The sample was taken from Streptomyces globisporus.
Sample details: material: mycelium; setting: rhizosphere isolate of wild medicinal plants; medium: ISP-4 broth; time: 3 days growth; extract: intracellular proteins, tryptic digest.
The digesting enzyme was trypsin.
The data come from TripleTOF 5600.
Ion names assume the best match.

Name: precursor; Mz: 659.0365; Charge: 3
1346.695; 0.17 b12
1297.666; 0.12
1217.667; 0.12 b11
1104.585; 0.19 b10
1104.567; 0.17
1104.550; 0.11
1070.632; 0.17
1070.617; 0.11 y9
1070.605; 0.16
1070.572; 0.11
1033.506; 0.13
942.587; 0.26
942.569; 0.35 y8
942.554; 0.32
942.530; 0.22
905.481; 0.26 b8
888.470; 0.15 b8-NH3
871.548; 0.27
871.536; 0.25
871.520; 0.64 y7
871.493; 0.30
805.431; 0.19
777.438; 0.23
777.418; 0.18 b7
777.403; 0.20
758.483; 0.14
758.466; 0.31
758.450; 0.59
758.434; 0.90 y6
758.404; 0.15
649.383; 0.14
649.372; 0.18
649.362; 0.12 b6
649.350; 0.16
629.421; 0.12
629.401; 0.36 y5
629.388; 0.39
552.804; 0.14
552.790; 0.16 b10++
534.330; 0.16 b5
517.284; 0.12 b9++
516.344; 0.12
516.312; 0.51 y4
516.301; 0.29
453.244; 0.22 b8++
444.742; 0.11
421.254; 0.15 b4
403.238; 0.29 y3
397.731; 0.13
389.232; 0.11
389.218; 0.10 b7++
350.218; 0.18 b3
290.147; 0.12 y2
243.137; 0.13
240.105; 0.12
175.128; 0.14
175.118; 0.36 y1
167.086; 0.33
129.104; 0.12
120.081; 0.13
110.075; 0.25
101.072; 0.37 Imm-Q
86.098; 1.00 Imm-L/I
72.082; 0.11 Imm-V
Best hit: VLHALDQQQAIELLLDR, almost certain, 99%
PTMs: none | Elemental formula: C87H147N25O27 | Theoretical neutral mass: 1974.0898 Da | Mass error: -1.1 ppm | Explained intensity: 50% | Backbone bonds with an ion: 14 of 16 | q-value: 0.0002 | Source protein: Transcription termination factor Rho (rho, A0ABN8UTA6) | Protein positions: 639-655 | Taxon: Streptomyces globisporus